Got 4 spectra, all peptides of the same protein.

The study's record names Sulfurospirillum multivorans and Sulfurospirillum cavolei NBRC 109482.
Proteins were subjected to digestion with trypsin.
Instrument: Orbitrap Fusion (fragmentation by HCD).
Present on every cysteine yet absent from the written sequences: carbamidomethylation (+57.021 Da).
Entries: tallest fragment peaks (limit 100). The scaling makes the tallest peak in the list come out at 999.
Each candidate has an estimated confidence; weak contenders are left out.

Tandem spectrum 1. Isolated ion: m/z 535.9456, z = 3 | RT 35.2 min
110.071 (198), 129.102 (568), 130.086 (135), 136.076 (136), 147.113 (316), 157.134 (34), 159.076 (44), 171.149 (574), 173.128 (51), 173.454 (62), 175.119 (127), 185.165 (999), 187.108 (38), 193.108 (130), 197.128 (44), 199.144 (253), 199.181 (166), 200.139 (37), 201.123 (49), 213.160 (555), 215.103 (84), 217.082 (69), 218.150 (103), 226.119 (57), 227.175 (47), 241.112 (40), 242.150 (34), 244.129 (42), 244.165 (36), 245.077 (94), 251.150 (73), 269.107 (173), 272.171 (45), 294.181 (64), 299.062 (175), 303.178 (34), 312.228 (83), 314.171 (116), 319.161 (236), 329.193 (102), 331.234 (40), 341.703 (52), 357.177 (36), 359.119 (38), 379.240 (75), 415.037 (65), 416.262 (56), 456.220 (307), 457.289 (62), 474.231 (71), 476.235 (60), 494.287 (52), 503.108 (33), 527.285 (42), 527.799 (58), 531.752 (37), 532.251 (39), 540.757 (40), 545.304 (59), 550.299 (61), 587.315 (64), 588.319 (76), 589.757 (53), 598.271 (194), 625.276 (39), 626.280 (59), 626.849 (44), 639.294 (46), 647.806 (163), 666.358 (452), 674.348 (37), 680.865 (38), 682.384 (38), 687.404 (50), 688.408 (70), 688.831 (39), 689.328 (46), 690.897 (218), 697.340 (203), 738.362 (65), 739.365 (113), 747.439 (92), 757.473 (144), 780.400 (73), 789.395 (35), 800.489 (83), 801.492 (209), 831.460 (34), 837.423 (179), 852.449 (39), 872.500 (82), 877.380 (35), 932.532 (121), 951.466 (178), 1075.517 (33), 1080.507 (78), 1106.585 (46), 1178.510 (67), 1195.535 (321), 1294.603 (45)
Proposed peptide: LVVVDENGNPIHGDK
Assignment confidence: high, 99%
Marked peaks: Imm-H = 110.071, y1-H2O = 129.102, y1-NH3 = 130.086, y1 = 147.113, int VV-CO = 171.149, a2 = 185.165, int VD-CO = 187.108, int VV = 199.144, b2 = 213.160, int VD = 215.103, int DE-CO = 217.082, y2-H2O = 244.129, int DE = 245.077, int IH = 251.150, b3 = 312.228, int VVD = 314.171, y3 = 319.161, int DEN = 359.119, y4 = 456.220, y9 2+ = 476.235, y10-H2O 2+ = 531.752, y10-H2O 2+ M+1 = 532.251, y10 2+ = 540.757, y11-NH3 2+ = 589.757, y11 2+ = 598.271, y12-NH3 2+ = 639.294, y12 2+ = 647.806, y6 = 666.358, y13-NH3 2+ = 688.831, y13-NH3 2+ M+1 = 689.328, y13 2+ = 697.340, y14-NH3 2+ = 738.362, y7 = 780.400, y8 = 837.423, y9 = 951.466, y10 = 1080.507, y11-NH3 = 1178.510, y11 = 1195.535, y12 = 1294.603
Further peaks fit a co-eluting peptide: HMIGGEIIAK/2 at m/z 534.80, with y2 = 218.150, b2 = 269.107, y3 = 331.234, b6 = 625.276, y7 = 687.404, y8 = 800.489

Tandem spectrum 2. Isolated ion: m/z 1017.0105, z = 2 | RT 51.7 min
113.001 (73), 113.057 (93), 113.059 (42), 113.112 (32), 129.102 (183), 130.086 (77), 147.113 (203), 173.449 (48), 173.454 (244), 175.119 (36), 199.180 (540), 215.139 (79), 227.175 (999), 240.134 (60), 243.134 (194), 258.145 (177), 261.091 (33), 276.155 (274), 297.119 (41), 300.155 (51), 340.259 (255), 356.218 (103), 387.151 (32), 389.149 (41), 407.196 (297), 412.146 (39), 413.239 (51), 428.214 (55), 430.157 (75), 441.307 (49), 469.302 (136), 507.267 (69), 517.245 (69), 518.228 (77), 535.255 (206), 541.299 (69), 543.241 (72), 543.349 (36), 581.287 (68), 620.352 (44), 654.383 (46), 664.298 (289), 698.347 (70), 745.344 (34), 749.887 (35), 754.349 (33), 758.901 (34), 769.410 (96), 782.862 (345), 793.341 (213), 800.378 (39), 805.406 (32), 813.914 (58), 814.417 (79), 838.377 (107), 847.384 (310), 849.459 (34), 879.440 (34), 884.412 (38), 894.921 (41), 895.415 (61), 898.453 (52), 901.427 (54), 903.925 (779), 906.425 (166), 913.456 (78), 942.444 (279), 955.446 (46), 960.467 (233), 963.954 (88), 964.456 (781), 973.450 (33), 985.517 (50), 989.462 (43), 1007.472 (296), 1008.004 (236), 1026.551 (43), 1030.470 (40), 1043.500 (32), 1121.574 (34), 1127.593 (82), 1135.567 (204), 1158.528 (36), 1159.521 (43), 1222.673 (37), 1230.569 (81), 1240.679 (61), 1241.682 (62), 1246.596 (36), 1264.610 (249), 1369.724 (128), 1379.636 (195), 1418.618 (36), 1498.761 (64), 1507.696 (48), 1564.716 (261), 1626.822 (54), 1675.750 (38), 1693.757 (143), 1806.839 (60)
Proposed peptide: ILLEGQDEKTLEEQMEK
Assignment confidence: high, 99%
Marked peaks: y1-H2O = 129.102, y1-NH3 = 130.086, y1 = 147.113, a2 = 199.180, int TL = 215.139, b2 = 227.175, int LE = 243.134, y2-H2O = 258.145, int ME = 261.091, y2 = 276.155, int LEG = 300.155, b3 = 340.259, int LLE = 356.218, int EEQ = 387.151, int EQM = 389.149, y3 = 407.196, int LLEG = 413.239, int LEGQ = 428.214, int EGQD = 430.157, a4 = 441.307, b4 = 469.302, y4-H2O = 517.245, y4-NH3 = 518.228, y4 = 535.255, b6 = 654.383, y5 = 664.298, y12-H2O 2+ = 745.344, b13 2+ = 749.887, y12 2+ = 754.349, b7 = 769.410, y13 2+ = 782.862, y6 = 793.341, b14-NH3 2+ = 805.406, b14 2+ = 813.914, b14 2+ M+1 = 814.417, y14-H2O 2+ = 838.377, y14 2+ = 847.384, b15 2+ = 879.440, y15-H2O 2+ = 894.921, y15-NH3 2+ = 895.415, b8 = 898.453, y15 2+ = 903.925, y7 = 906.425, y16 2+ = 960.467, y8-H2O = 989.462, y8 = 1007.472, parent-H2O 2+ = 1008.004, b9 = 1026.551, b10 = 1127.593, y9 = 1135.567, b11-H2O = 1222.673, b11 = 1240.679, b11 M+1 = 1241.682, y10-H2O = 1246.596, y10 = 1264.610, b12 = 1369.724, y11 = 1379.636, b13 = 1498.761, y12 = 1507.696, y13 = 1564.716, b14 = 1626.822, y14-H2O = 1675.750, y14 = 1693.757, y15 = 1806.839

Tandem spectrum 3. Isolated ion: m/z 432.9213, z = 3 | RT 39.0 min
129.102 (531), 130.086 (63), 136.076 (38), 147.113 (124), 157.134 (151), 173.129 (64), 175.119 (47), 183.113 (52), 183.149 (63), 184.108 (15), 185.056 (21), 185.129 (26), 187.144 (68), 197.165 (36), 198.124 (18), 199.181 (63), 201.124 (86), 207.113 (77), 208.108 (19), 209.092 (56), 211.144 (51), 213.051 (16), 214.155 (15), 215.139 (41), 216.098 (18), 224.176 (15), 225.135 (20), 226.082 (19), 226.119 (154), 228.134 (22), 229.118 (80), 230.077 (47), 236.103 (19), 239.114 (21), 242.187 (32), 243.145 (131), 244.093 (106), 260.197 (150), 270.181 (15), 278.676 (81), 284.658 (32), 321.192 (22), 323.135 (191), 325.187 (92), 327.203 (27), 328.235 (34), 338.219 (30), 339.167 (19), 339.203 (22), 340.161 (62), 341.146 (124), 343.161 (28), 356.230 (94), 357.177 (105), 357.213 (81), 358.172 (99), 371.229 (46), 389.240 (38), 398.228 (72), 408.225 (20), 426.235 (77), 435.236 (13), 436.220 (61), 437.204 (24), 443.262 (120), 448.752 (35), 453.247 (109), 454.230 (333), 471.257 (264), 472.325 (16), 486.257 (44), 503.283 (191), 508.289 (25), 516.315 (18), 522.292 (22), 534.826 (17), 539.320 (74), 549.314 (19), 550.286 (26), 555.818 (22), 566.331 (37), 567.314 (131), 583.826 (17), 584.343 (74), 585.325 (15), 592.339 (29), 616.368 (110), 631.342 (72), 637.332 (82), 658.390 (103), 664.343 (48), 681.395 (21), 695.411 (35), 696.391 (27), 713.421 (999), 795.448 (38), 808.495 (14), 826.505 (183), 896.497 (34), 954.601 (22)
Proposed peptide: IDNKIPLNELK
Assignment confidence: high, 99%
Marked peaks: y1-H2O = 129.102, y1-NH3 = 130.086, y1 = 147.113, int IP-CO = 183.149, a2 = 201.124, int IP = 211.144, int NE-CO = 216.098, int NE-H2O = 226.082, int LN = 228.134, b2 = 229.118, int DN = 230.077, y2-H2O = 242.187, int NK = 243.145, int NE = 244.093, y2 = 260.197, int PLN = 325.187, int LNE-H2O = 339.167, b3 = 343.161, int NKI = 356.230, int LNE = 357.177, y6 2+ = 357.213, int DNK = 358.172, y3-H2O = 371.229, y3 = 389.240, a4 = 443.262, b4-H2O = 453.247, b4-NH3 = 454.230, b4 = 471.257, y4-NH3 = 486.257, y4 = 503.283, y9 2+ = 534.826, b5-H2O = 566.331, b5-NH3 = 567.314, y10-NH3 2+ = 583.826, b5 = 584.343, y10 2+ = 592.339, y5 = 616.368, b6 = 681.395, y6-H2O = 695.411, y6-NH3 = 696.391, y6 = 713.421, y7-H2O = 808.495, y7 = 826.505, y8 = 954.601
Further peaks fit a co-eluting peptide: AITLTHGEILAR/3 at m/z 432.25, with y1 = 175.119, b2 = 185.129, y4 = 472.325, y6 = 658.390, y7 = 795.448, y8 = 896.497

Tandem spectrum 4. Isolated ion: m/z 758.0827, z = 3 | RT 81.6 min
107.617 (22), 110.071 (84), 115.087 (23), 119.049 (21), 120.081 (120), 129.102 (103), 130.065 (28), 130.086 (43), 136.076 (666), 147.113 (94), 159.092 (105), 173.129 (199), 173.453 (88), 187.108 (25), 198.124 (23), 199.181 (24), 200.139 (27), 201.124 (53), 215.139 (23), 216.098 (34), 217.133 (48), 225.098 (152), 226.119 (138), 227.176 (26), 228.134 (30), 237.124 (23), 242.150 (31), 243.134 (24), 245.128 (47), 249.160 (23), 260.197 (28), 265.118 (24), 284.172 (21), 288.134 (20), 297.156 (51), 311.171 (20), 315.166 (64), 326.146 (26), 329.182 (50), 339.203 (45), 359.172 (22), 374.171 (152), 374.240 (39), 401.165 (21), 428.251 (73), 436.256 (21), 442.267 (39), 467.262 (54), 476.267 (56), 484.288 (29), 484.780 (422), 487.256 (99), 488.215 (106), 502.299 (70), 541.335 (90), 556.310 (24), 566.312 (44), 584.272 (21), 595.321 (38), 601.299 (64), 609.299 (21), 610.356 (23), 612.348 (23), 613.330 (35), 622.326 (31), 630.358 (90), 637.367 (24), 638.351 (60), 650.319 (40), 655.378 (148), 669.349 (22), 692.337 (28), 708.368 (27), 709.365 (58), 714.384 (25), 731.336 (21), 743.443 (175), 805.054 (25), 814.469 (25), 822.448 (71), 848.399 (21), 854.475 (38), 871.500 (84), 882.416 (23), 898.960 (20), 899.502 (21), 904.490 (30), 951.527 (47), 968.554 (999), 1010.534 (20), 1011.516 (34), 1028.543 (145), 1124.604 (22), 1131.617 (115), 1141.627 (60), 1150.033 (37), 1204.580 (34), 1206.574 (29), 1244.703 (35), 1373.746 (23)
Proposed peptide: VSQLLNPFELYPQLQQNIK
Assignment confidence: high, 99%
Marked peaks: Imm-F = 120.081, y1-H2O = 129.102, y1-NH3 = 130.086, Imm-Y = 136.076, y1 = 147.113, b2 = 187.108, int PQ-CO = 198.124, int LL-CO = 199.181, int LN-CO = 200.139, int EL-CO = 215.139, int SQ = 216.098, int PF-CO = 217.133, int PQ = 226.119, int LL = 227.176, int LN = 228.134, int QL = 242.150, int EL = 243.134, int PF = 245.128, y2 = 260.197, b3-H2O = 297.156, int SQL-H2O = 311.171, b3 = 315.166, int SQL = 329.182, int PQL = 339.203, int NPF = 359.172, int PFE = 374.171, y3 = 374.240, b4 = 428.251, y7 2+ = 436.256, int SQLL = 442.267, int PQLQ = 467.262, y8-NH3 2+ = 476.267, y4-H2O = 484.288, y8 2+ = 484.780, int PFEL = 487.256, int NPFE = 488.215, y4 = 502.299, b5 = 541.335, y9 2+ = 566.312, int PQLQQ = 595.321, y5-NH3 = 613.330, y5 = 630.358, b6-H2O = 637.367, b6-NH3 = 638.351, int PFELY = 650.319, b6 = 655.378, int PQLQQN = 709.365, y6 = 743.443, y7-NH3 = 854.475, y7 = 871.500, b8 = 899.502, y8-NH3 = 951.527, y8 = 968.554, b9-H2O = 1010.534, b9-NH3 = 1011.516, b9 = 1028.543, b10-NH3 = 1124.604, y9 = 1131.617, b10 = 1141.627, y10 = 1244.703, y11 = 1373.746

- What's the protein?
  Phosphoglucosamine mutase (glmM, A0AA86DYH1, Sulfurospirillum multivorans).

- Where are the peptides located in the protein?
  LVVVDENGNPIHGDK (265-279), VSQLLNPFELYPQLQQNIK (378-396), IDNKIPLNELK (397-407), ILLEGQDEKTLEEQMEK (436-452).

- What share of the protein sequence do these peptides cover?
  Sequence coverage: 62/463 residues, 13%.